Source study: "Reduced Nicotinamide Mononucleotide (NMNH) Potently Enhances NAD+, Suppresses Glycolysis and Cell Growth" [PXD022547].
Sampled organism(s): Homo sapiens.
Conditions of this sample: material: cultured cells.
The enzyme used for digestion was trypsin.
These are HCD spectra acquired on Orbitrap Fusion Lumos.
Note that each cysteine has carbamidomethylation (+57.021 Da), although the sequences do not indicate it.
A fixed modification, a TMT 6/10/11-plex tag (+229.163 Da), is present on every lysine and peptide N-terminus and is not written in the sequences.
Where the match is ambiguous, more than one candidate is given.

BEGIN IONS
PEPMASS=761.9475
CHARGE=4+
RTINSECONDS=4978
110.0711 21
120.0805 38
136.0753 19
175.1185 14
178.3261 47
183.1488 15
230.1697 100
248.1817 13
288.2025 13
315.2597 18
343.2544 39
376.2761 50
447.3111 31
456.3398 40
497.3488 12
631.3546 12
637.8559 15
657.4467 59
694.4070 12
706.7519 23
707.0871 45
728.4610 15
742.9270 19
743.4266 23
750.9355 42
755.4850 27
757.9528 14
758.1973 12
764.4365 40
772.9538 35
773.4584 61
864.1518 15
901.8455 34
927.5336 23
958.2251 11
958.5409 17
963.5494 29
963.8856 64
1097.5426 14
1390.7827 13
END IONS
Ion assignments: tag ion at 230.17, y9++ isotope at 773.46, y1 at 376.28, y12+++ isotope at 707.09, b10++ at 750.94, b2 at 456.34, y9-NH3++ at 764.44, b1 at 343.25, imm. F at 120.08, y9++ at 772.95, b5 at 755.49, y12+++ at 706.75, b7 at 927.53, a1 at 315.26, y4++ at 497.35
Proposed peptide: IIALDGDTKN(+0.98)STFSEIFKK
Chance of being right: 85%
Molecular formula: C128[13C]16H234N26[15N]4O40
Precursor error: -0.3 ppm
Cleavages seen: 7 of 18
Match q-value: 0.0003
Source protein: Transketolase (TKT, P29401)